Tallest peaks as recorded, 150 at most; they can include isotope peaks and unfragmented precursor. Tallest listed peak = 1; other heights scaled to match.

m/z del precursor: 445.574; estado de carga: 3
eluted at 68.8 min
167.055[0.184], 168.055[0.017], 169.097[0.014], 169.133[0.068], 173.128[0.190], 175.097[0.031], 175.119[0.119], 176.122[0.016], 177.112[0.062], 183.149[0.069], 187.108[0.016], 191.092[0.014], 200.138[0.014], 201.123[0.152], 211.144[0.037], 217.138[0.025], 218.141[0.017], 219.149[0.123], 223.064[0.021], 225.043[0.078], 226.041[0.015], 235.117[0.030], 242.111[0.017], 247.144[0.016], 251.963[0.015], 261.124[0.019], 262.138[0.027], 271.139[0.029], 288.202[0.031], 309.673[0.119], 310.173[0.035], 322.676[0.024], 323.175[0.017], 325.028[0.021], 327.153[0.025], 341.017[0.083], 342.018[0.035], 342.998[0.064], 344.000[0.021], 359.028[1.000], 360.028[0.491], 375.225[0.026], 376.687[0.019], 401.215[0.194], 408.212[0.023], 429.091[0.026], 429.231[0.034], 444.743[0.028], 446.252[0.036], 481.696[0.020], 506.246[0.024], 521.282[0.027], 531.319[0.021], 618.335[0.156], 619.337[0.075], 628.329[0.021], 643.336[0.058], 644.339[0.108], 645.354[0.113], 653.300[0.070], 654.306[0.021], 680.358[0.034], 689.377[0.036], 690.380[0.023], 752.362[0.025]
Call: LPLSATVHDPER
Confidence in the match: confident
Formula: C58H95N17O19
Calculated mass: 1333.6990 Da
Backbone bonds with an ion: 6 of 11
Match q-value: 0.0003
Labelled peaks: y1 at 175.12, y1 M+1 at 176.12, a2 at 183.15, b2 at 211.14, y5 2+ at 327.15, y6 2+ at 376.69, y3 at 401.22, y9 2+ at 506.25, y5 at 653.30, y5 M+1 at 654.31, y6 at 752.36

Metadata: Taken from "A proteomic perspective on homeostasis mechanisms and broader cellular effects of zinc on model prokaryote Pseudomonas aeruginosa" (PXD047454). Sampled organism(s): Pseudomonas aeruginosa PAO1. Sample conditions: material: cells; medium: M9 minimal medium; time: 16 h (mid-log phase). The peptides come from proteins digested with trypsin. The instrument used was Q Exactive.